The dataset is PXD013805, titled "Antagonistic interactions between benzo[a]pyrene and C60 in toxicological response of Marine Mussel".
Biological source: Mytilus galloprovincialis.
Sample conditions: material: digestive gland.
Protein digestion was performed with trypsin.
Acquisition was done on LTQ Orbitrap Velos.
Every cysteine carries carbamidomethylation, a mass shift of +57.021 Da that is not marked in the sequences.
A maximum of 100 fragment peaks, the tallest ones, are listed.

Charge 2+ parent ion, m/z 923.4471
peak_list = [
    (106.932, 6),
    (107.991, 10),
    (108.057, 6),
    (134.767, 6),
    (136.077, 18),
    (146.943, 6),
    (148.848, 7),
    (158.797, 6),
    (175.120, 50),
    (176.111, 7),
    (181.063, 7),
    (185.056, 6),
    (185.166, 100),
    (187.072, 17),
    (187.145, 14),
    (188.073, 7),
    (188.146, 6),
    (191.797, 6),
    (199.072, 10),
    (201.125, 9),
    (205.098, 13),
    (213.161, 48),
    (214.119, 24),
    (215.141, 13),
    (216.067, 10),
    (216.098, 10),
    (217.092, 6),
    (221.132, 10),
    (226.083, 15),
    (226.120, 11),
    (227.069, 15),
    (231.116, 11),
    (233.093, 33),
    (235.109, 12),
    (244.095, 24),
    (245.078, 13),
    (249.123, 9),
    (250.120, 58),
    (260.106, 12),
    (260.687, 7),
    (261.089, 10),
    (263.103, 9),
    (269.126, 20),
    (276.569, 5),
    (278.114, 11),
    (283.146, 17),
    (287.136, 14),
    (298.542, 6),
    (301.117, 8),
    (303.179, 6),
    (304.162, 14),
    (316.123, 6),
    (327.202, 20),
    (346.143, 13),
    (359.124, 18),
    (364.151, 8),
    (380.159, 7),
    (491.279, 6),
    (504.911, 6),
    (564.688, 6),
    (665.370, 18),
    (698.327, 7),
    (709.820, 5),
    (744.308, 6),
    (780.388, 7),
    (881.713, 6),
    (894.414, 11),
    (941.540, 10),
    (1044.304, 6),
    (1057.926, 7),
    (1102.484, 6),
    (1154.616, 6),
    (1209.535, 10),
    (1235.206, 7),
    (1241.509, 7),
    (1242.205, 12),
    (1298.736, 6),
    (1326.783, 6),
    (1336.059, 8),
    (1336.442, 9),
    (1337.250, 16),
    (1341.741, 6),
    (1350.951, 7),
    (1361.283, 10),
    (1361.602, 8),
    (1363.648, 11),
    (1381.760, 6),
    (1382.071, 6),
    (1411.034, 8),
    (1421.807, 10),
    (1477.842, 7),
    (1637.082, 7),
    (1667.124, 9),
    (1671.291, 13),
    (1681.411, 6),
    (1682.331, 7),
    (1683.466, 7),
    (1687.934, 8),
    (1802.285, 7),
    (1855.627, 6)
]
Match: LVNYFGENEDFTIER (99%)
Mods: none; Molecular formula: C83H120N20O28; Matched intensity: 27%; Bonds covered: 7 of 14; Order not fixed by the main ion series: L1-V2, Y4-F5, G6-E9, F11-I13
Annotation:
- imm Y, 136.08
- y1, 175.12
- a2, 185.17
- b2, 213.16
- y2-17, 287.14
- GEN internal, 301.12
- y2, 304.16
- b3, 327.20
- DFT-18 internal, 346.14
- DFT internal, 364.15
- y5, 665.37
- y6, 780.39
- y10, 1209.54